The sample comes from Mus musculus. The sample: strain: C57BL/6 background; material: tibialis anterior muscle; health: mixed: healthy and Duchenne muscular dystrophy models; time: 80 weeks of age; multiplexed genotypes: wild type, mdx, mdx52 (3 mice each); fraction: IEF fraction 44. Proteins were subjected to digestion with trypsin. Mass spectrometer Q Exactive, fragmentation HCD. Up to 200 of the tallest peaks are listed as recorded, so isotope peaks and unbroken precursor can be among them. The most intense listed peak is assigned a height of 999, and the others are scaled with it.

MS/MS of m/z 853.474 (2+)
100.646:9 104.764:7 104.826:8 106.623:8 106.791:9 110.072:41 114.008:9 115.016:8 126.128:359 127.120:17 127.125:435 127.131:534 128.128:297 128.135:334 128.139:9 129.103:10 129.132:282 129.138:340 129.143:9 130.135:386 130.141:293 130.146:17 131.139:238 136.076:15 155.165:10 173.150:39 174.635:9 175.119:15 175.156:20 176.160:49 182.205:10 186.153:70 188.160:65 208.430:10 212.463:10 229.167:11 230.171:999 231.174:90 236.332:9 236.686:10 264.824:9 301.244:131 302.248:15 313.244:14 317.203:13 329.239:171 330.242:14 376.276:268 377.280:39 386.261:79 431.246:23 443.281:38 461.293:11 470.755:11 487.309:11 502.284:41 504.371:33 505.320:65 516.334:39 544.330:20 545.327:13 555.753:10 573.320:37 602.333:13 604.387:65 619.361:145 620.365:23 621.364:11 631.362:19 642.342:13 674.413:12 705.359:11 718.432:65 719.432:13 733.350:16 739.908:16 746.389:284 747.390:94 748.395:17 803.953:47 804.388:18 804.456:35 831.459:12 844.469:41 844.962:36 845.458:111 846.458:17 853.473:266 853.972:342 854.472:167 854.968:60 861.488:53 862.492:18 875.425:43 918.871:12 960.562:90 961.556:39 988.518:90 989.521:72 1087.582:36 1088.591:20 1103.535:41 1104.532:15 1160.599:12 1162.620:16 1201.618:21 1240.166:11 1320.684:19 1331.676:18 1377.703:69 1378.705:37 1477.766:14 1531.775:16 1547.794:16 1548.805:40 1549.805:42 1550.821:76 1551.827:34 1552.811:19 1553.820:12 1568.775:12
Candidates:
* (+229.16)-VGGTSDVE(+14.02)VNEK(+229.16) (prob. 0.90)
PTMs: a TMT 6/10/11-plex tag on the N-terminus, methylation on E8 and a TMT 6/10/11-plex tag on K12 | Chemical formula: C67[13C]8H126N16[15N]2O26 | Calculated mass: 1704.9300 Da | Matched intensity: 84% | Cleavages seen: 11 of 11 | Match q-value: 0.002 | Measured neutral mass: 1704.933 Da | Residues whose order the peaks leave open: none
Labelled peaks: 126.128 = reporter ion | 127.120 = reporter ion | 127.125 = reporter ion | 127.131 = reporter ion | 128.128 = reporter ion | 128.135 = reporter ion | 128.139 = reporter ion | 129.132 = reporter ion | 129.138 = reporter ion | 129.143 = reporter ion | 130.135 = reporter ion | 130.141 = reporter ion | 130.146 = reporter ion | 131.139 = reporter ion | 230.171 = tag ion | 231.174 = tag ion isotope | 301.244 = a1 | 302.248 = a1 isotope | 329.239 = b1 | 330.242 = b1 isotope | 376.276 = y1 | 377.280 = y1 isotope | 386.261 = b2 | 443.281 = b3 | 487.309 = y2-H2O | 505.320 = y2 | 516.334 = a4 | 544.330 = b4 | 602.333 = y3-NH3 | 619.361 = y3 | 620.365 = y3 isotope | 621.364 = y3 2nd isotope | 631.362 = b5 | 718.432 = y4 | 719.432 = y4 isotope | 746.389 = b6 | 747.390 = b6 isotope | 748.395 = b6 2nd isotope | 844.469 = parent-H2O++ | 845.458 = b7 | 846.458 = b7 isotope | 853.473 = parent++ | 853.972 = parent++ isotope | 854.472 = parent++ 2nd isotope | 854.968 = parent++ 3rd isotope | 861.488 = y5 | 862.492 = y5 isotope | 960.562 = y6 | 988.518 = b8 | 989.521 = b8 isotope | 1087.582 = b9 | 1088.591 = b9 isotope | 1162.620 = y8 | 1201.618 = b10 | 1320.684 = y10 | 1377.703 = y11 | 1378.705 = y11 isotope